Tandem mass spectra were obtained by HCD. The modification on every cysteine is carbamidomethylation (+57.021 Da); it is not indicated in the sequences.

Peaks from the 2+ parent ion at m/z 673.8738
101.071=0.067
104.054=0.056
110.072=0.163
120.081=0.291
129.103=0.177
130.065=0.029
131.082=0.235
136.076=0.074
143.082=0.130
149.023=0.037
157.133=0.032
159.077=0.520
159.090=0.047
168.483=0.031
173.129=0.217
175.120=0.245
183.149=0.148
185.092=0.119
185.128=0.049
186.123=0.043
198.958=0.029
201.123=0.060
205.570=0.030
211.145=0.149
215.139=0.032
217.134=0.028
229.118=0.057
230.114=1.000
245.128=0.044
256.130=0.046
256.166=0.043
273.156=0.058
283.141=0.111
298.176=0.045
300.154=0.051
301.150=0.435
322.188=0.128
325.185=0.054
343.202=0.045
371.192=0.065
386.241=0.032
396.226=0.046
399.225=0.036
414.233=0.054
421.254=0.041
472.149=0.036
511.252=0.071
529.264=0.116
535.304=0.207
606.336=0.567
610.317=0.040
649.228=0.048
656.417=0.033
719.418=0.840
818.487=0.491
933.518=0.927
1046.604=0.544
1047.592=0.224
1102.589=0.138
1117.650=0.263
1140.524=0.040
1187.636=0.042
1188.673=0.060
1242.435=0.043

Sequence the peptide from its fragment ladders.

The precursor at m/z 673.8738 with charge 2+ has a neutral mass of 1345.733 Da.

y ladder as read from the C-terminus, with water plus a proton (19.018) as the base:
y1 175.120: +156.102 = R
y2 322.188: +147.068 = F
y3 421.254: +99.066 = V
y4 535.304: +114.050 = N
y5 606.336: +71.032 = A
y6 719.418: +113.082 = L/I
y7 818.487: +99.069 = V
y8 933.518: +115.031 = D
y9 1046.604: +113.086 = L/I
y10 1117.650: +71.046 = A
y11 1188.673: +71.023 = A
Final y -> MH+: 158.07 = a mass that would fit A + S, or G + T

Here is the b series, read from the N-terminus and starting from a proton (1.007):
b2 159.077: +158.070 = a mass that would fit A + S, or G + T
b3 230.114: +71.037 = A
b4 301.150: +71.036 = A
b5 414.233: +113.083 = L/I
b6 529.264: +115.031 = D

From these steps alone: (158.070 Da)AALDVLANVFR. Leu and Ile weigh the same, so both are written L.

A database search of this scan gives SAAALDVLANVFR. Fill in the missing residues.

158.070 = SA (calculated 158.069)
Its calculated mass is 1345.735 Da, and the precursor gives 1345.733.

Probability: 0.99
Assignments: imm(F) (120.08), a2+ (131.08), int(AA) (143.08), int(AL-CO) (157.13), b2+ (159.08), y1+ (175.12), int(AL) (185.13), int(LD-CO) (201.12), int(LD) (229.12), b3+ (230.11), int(AAL) (256.17), a4+ (273.16), b4-H2O+ (283.14), int(ALD) (300.15), b4+ (301.15), y2+ (322.19), int(AALD) (371.19), a5+ (386.24), b5-H2O+ (396.23), int(ALDV) (399.23), b5+ (414.23), y3+ (421.25), b6-H2O+ (511.25), b6+ (529.26), y4+ (535.30), y5+ (606.34), b7-H2O+ (610.32), y6+ (719.42), y7+ (818.49), y8+ (933.52), y9+ (1046.60), y10+ (1117.65), y11+ (1188.67)